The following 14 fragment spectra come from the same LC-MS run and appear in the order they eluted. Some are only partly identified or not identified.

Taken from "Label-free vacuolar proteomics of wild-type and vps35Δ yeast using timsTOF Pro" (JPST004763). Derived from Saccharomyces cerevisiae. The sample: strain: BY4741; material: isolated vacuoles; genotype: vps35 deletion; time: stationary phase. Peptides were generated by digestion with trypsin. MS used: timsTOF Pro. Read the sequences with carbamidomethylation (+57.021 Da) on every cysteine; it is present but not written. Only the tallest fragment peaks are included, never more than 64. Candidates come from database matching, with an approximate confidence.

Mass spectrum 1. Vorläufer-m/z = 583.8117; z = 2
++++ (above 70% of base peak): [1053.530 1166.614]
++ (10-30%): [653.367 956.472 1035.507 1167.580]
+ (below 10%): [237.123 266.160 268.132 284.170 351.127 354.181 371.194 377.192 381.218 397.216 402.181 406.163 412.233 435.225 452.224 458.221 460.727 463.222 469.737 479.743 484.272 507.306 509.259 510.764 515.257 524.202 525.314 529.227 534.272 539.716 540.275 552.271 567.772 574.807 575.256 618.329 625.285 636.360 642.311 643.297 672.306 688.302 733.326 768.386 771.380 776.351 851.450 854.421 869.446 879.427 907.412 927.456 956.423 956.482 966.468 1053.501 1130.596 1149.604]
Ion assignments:
y(2)	284.170
y(3)	412.233
y(4)	525.314
y(5)	653.367
y(6)	768.386
y(7)	869.446
y(7)(2+)	435.225
y(8)	956.482
y(9)	1053.530
b(6)	642.311
b(9)(2+)	510.764
y(2)-H2O	266.160
y(4)-H2O	507.306
y(7)-H2O	851.450
y(8)-H2O(2+)	469.737
y(9)-H2O	1035.507
b(4)-H2O	381.218
b(6)-NH3	625.285
precursor-H2O(2+)	574.807
precursor	1166.614
int(TDQL)	458.221
int(PSTDQ)	529.227
Candidate peptides: {"LPSTDQLQHK": "99%"}
Neutral mass: 1165.609 Da

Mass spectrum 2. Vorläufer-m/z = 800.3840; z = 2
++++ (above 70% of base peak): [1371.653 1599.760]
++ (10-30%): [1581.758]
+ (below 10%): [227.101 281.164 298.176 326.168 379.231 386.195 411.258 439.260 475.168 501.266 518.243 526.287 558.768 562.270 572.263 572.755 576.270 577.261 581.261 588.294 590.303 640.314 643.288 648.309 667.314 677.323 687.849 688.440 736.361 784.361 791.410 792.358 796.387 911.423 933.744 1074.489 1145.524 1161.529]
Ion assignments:
y(4)	501.266
y(5)	588.294
y(7)	796.387
y(8)	911.423
y(9)	1074.489
y(10)	1161.529
y(10)(2+)	581.261
y(12)	1371.653
b(3)	326.168
b(4)	439.260
b(5)	526.287
y(10)-H2O(2+)	572.263
y(10)-NH3(2+)	572.755
y(12)-H2O(2+)	677.323
a(3)	298.176
a(4)	411.258
precursor	1599.760
int(PE)	227.101
int(PISYD)	576.270
Candidate peptides: {"EVPISYDAHSPEQK": "99%"}
Neutral mass: 1598.753 Da

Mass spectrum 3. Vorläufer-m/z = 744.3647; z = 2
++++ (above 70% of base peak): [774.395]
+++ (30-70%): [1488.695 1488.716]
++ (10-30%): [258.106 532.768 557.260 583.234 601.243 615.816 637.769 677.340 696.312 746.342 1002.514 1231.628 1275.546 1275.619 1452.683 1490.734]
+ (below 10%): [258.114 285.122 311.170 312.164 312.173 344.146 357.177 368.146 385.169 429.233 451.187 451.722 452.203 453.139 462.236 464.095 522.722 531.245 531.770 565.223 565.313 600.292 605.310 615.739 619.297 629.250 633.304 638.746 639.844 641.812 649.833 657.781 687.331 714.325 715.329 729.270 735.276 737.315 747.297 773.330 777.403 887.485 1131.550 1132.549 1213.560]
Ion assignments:
y(7)	677.340
y(8)	774.395
y(9)	887.485
y(10)	1002.514
y(11)	1131.550
y(12)(2+)	615.816
b(2)	258.106
b(3)	357.177
b(5)	601.243
b(6)	714.325
b(5)-H2O	583.234
b(6)-H2O	696.312
int(VED)	344.146
Candidate peptides: {"EQVEDIPSEGSVAK": "90%"}
Neutral mass: 1486.715 Da

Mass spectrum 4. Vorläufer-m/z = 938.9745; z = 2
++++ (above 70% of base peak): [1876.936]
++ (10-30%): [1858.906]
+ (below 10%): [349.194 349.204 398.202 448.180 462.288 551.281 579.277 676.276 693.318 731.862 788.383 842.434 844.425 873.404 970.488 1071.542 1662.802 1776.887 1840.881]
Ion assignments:
y(3)	349.204
y(4)	462.288
y(7)	842.434
y(8)	970.488
y(9)	1071.542
y(13)(2+)	788.383
y(14)	1662.802
b(5)	579.277
b(6)	693.318
b(4)-H2O	398.202
a(5)	551.281
precursor	1876.936
Candidate peptides: {"TLSNYNLTQNEHLTTK": "99%"}
Neutral mass: 1875.934 Da

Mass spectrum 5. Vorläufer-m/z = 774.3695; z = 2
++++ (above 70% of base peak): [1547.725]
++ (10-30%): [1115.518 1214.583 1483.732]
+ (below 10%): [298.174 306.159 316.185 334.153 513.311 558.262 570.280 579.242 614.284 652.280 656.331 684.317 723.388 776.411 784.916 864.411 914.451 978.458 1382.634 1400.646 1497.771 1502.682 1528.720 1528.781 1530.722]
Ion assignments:
y(7)	864.411
y(8)	978.458
y(9)	1115.518
y(9)(2+)	558.262
y(10)	1214.583
y(11)	1400.646
b(2)	334.153
b(4)	570.280
b(5)	684.317
y(8)-CH4SO	914.451
y(11)-H2O	1382.634
a(2)	306.159
a(5)	656.331
precursor	1547.725
Candidate peptides: {"FWVHNDNLM(ox)EVK": "90%"}
Neutral mass: 1546.724 Da

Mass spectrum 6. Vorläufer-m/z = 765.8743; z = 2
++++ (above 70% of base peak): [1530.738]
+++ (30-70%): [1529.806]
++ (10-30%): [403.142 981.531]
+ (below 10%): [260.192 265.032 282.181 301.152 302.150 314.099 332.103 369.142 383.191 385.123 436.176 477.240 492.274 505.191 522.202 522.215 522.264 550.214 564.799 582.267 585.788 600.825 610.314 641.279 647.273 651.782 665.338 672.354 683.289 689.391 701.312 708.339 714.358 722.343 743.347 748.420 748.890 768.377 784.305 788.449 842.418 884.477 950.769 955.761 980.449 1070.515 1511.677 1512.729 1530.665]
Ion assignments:
y(2)	260.192
y(8)	884.477
y(9)	981.531
y(10)(2+)	564.799
b(3)	332.103
b(4)	403.142
b(5)	550.214
b(6)	647.273
b(7)	784.305
b(8)(2+)	436.176
b(3)-H2O	314.099
a(5)	522.215
Candidate peptides: {"DSEAFPHSSIEALK": "90%"}
Neutral mass: 1529.734 Da

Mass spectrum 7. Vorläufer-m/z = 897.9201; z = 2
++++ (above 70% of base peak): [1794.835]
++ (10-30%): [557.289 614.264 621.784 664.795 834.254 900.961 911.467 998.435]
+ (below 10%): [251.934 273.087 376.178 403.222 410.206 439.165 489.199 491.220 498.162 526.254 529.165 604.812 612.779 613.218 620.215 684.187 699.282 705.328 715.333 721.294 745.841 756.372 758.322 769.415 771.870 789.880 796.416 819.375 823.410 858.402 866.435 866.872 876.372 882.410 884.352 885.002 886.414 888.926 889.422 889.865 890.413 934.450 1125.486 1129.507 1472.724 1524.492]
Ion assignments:
y(3)	376.178
y(5)	699.282
y(7)	884.352
y(9)	1125.486
b(8)	911.467
precursor-H2O(2+)	888.926
precursor-NH3(2+)	889.422
Candidate peptides: {"IQDIEAQLGQCYNDK": "90%"}
Neutral mass: 1793.826 Da

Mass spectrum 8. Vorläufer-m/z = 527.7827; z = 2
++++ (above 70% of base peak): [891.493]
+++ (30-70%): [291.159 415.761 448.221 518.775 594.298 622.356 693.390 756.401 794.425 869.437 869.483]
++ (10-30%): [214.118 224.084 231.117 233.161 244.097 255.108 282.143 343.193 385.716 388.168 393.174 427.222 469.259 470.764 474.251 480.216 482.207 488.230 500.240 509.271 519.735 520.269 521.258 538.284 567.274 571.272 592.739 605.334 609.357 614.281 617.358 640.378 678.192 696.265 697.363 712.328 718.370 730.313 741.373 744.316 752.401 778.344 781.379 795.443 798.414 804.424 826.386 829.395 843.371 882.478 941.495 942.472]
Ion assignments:
y(4)	509.271
y(5)	622.356
y(6)	693.390
y(8)	891.493
y(5)-NH3	605.334
precursor-H2O(2+)	518.775
Candidate peptides: {"YPTALFSQK": "98%"}
Neutral mass: 1053.551 Da

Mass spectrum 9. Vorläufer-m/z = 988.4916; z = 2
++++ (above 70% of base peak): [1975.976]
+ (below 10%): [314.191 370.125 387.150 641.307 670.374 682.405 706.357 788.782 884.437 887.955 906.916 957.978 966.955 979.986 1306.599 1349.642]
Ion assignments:
y(10)	1306.599
b(6)	670.374
y(2)-NH3	314.191
precursor-NH3(2+)	979.986
precursor	1975.976
Candidate peptides: {"DLLTQVSEEQEMELRR": "60%"}
Neutral mass: 1974.969 Da

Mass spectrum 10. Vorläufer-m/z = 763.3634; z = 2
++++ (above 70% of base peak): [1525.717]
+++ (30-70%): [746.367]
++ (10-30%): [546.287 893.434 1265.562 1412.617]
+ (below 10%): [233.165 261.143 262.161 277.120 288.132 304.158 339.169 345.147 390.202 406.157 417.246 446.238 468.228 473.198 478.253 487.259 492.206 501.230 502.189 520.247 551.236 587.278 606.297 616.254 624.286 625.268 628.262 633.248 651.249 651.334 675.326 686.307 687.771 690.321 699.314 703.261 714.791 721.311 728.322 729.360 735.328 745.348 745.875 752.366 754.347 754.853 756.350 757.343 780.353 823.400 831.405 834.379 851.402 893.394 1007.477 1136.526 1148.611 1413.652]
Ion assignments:
y(2)	304.158
y(3)	417.246
y(4)	546.287
y(5)	675.326
y(6)	746.367
y(7)	893.434
y(8)	1007.477
y(9)	1136.526
y(10)	1265.562
y(11)	1412.617
b(3)	390.202
b(6)	780.353
b(7)	851.402
y(10)-H2O(2+)	624.286
b(4)-H2O	501.230
b(5)-NH3	616.254
a(2)	233.165
a(7)	823.400
precursor-H2O(2+)	754.347
precursor-NH3(2+)	754.853
precursor	1525.717
int(FE)	277.120
int(FEE)	406.157
Candidate peptides: {"LFEENFAEEIER": "99%"}
Neutral mass: 1524.712 Da

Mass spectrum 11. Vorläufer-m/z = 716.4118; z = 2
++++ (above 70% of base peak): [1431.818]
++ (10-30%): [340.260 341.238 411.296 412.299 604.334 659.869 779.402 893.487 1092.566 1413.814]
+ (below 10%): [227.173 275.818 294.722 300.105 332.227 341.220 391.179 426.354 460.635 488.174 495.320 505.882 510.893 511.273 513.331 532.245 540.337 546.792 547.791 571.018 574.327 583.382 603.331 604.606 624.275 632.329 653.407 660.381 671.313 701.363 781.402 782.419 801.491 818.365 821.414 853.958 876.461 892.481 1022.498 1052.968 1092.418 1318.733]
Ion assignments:
y(5)	632.329
y(6)	779.402
y(7)	892.481
y(8)(2+)	511.273
y(9)	1092.566
y(9)(2+)	546.792
y(10)(2+)	603.331
y(11)	1318.733
y(11)(2+)	659.869
b(2)	227.173
b(3)	340.260
b(4)	411.296
b(5)	540.337
precursor	1431.818
Candidate peptides: {"LLIAELFQNDKK": "99%"}
Neutral mass: 1430.809 Da

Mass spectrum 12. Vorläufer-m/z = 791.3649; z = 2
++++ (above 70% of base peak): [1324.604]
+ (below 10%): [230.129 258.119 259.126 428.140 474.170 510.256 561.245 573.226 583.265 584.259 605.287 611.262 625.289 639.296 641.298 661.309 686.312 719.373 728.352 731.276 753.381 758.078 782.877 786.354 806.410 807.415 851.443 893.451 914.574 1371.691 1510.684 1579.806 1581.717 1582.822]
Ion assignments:
y(4)	510.256
y(5)	639.296
y(7)	851.443
y(11)	1324.604
y(12)	1510.684
b(2)	258.119
b(6)	731.276
a(2)	230.129
precursor	1581.717
int(PDCTVL)	686.312
Candidate peptides: {"AWPDCTVLEEFSK": "90%"}
Neutral mass: 1580.715 Da

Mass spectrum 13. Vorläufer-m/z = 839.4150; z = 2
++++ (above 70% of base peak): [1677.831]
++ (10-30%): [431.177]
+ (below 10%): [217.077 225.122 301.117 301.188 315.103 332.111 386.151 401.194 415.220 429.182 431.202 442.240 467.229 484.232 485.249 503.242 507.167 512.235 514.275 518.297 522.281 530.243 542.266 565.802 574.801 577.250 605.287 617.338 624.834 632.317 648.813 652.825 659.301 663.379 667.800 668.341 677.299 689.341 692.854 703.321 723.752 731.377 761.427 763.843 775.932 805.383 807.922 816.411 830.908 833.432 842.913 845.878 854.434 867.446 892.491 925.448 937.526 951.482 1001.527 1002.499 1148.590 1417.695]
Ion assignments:
y(5)	668.341
y(8)	1001.527
y(9)	1148.590
y(9)(2+)	574.801
y(12)(2+)	731.377
b(3)	332.111
b(4)	431.177
b(5)	530.243
b(12)	1417.695
y(8)-CH4SO	937.526
b(5)-H2O	512.235
b(6)-H2O	659.301
precursor-NH3(2+)	830.908
precursor	1677.831
int(TDVV)	415.220
Candidate peptides: {"DTDVVFPVHFLM(ox)NK": "99%"}
Neutral mass: 1676.815 Da

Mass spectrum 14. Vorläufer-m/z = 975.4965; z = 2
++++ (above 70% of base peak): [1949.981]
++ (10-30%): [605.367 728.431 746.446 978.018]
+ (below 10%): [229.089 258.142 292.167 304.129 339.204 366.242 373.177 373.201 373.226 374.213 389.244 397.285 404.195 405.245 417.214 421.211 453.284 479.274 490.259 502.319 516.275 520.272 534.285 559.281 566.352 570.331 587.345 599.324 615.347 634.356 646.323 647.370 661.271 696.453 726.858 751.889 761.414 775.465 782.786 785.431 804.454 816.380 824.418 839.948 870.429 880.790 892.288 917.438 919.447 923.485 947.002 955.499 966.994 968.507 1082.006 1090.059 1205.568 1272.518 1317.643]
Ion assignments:
y(3)	373.201
y(4)	559.281
y(5)	646.323
y(12)	1317.643
b(5)	534.285
b(7)	746.446
y(2)-H2O	258.142
b(5)-H2O	516.275
b(6)-H2O	615.347
b(7)-H2O	728.431
precursor-NH3(2+)	966.994
precursor	1949.981
Candidate peptides: {"LVGYTVLGLGDSESWPEK": "90%"}
Neutral mass: 1948.978 Da